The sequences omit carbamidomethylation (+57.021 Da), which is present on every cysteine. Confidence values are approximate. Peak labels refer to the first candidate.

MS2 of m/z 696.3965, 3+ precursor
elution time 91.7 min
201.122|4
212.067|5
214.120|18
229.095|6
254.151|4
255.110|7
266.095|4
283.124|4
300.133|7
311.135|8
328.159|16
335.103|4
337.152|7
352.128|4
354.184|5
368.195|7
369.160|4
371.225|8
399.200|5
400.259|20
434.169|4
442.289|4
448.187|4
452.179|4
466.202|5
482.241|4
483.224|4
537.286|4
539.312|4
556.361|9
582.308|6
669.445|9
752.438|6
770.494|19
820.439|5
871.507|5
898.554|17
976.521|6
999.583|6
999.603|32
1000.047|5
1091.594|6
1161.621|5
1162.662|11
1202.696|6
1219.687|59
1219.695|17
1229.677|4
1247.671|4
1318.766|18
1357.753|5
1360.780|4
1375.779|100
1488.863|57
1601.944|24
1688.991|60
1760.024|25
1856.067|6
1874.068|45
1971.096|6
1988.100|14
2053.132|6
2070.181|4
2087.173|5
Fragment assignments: 1375.779 is y13 | 1688.991 is y16 | 1219.687 is y11 | 1488.863 is y14 | 1874.068 is y18 | 999.603 is y9 | 1760.024 is y17 | 1601.944 is y15 | 400.259 is y4 | 770.494 is y7 | 1318.766 is y12 | 214.120 is b2 | 898.554 is y8 | 1988.100 is y19 | 1162.662 is y10 | 669.445 is y6 | 556.361 is y5 | 311.135 is b3-NH3 | 300.133 is internal NNA | 1971.096 is y19-NH3 | 229.095 is internal NN | 1856.067 is y18-H2O | 2087.173 is p | 399.200 is b4 | 871.507 is y17-H2O++ | 254.151 is internal PGV
Suggested sequence: VNNASLIGVGYTQTLRPGVK
Chance of being right: 99%
Calculated monoisotopic mass: 2086.1535 Da
Precursor mass error: +6.8 ppm
Explained intensity: 74%
Cleavages seen: 16 of 19
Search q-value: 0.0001
Observed mass: 2086.168 Da

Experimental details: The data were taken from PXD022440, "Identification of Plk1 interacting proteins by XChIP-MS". Species: Xenopus laevis. Protein digestion was performed with trypsin. MS/MS acquired on TripleTOF 4600.